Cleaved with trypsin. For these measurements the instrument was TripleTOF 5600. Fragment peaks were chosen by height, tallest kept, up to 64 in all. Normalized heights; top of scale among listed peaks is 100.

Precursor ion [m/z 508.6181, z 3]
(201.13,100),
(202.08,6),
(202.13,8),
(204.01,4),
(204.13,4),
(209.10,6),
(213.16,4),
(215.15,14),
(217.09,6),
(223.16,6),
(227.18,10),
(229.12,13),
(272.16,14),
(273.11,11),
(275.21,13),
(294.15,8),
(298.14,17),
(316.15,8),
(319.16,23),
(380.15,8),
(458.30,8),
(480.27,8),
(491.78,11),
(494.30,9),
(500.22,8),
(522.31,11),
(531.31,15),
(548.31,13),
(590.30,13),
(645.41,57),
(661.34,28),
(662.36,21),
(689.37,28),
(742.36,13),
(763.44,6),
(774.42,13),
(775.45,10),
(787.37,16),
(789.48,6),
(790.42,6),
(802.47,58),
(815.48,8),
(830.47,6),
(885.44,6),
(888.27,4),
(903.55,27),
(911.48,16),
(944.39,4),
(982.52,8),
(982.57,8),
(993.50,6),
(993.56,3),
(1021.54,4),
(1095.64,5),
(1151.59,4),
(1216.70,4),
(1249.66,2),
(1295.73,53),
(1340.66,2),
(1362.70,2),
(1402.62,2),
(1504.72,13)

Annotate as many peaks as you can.
201.13 -> a2, 275.21 -> y2, 298.14 -> b3-H2O, 316.15 -> b3, 491.78 -> y9 2+, 548.31 -> y10 2+, 661.34 -> y6, 689.37 -> b13 2+, 911.48 -> y8, 982.52 -> y9, 1249.66 -> b12, 1295.73 -> y12

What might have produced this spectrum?
DLSLLAHIAADEKK, probability 99%

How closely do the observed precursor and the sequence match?
Referenced to the computed m/z of 508.6191, the error is -2.0 ppm.

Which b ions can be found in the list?
b3, b12 and b13.